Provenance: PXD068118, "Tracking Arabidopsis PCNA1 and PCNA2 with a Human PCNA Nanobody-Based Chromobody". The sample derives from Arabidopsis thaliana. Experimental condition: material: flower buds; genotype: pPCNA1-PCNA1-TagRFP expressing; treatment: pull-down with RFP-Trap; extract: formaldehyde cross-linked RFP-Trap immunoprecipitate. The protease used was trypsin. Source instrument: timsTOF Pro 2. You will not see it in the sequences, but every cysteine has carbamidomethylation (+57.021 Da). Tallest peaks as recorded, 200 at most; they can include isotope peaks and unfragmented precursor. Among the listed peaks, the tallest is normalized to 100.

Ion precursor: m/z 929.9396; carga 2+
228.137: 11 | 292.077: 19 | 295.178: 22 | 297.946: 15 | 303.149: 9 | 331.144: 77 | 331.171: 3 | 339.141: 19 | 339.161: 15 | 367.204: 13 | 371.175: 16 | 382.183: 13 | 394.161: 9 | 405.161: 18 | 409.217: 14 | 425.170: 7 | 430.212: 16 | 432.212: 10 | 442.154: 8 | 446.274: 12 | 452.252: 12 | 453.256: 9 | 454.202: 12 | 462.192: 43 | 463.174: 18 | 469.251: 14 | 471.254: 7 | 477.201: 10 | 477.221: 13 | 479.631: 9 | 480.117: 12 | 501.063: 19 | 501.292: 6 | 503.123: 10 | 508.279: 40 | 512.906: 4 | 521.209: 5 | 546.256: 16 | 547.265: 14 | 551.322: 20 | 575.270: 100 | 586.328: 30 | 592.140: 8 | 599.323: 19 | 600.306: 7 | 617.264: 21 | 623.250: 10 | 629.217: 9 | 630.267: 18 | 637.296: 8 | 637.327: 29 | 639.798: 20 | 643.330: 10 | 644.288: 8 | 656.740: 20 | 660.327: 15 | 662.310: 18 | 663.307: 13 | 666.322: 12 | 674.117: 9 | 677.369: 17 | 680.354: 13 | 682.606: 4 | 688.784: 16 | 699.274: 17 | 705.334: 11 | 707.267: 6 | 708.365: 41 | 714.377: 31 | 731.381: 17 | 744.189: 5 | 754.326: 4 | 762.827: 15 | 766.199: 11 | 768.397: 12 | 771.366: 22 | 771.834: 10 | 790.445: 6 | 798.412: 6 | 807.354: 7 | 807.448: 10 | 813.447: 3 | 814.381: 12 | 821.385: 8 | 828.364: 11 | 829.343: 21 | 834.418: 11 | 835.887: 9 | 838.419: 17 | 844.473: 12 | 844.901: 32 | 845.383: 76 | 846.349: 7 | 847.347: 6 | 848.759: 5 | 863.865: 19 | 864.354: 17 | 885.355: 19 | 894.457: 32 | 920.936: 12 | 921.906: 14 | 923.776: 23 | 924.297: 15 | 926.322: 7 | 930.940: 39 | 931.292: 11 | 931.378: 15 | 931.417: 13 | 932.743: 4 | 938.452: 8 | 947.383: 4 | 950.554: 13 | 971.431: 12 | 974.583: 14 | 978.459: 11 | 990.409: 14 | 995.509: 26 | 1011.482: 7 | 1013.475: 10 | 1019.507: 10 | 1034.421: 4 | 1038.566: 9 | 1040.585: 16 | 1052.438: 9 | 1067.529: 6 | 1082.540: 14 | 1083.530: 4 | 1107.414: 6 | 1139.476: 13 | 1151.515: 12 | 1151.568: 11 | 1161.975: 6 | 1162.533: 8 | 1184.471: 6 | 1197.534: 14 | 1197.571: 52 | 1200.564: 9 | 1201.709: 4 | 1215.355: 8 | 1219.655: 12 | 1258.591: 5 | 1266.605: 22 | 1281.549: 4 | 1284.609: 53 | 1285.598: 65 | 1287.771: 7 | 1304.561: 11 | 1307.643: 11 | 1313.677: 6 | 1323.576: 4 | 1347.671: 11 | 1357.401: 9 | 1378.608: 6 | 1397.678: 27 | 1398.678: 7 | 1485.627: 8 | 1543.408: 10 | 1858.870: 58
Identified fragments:
409.22: y3 +FSR
508.28: y4 +V
637.33: y5 +E
708.37: y6 +A
807.45: y7 +V
894.46: y8 +S
995.51: y9 +T
1082.54: y10 +S
1197.57: y11 +N[Deamidated]
1284.61: y12 +S
1397.68: y13 +I
844.90: y15 2+ +CM
331.14: b3 +AVC
462.19: b4 +M
575.27: b5 +I
662.31: b6 +S
864.35: b8 +N[Deamidated]S
1052.44: b10 +TS
1151.52: b11 +V
1266.61: y12-H2O
835.89: y15-H2O 2+
644.29: b6-H2O
846.35: b8-H2O
947.38: b9-H2O
1034.42: b10-H2O
303.15: a3
920.94: precursor-H2O 2+
1858.87: precursor
405.16: internal CMI
847.35: b8-H2O isotope
1398.68: y13 isotope
Assignment: AVCMISN[Deamidated]STSVAEVFSR (confident)
Modifications: deamidation on N7 | Calculated mass: 1857.8601 Da | Matched intensity: 33% | Bonds covered: 13 of 16 | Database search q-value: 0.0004 | Observed mass: 1857.865 Da | Order not fixed by the main ion series: A1-V2, F15-R17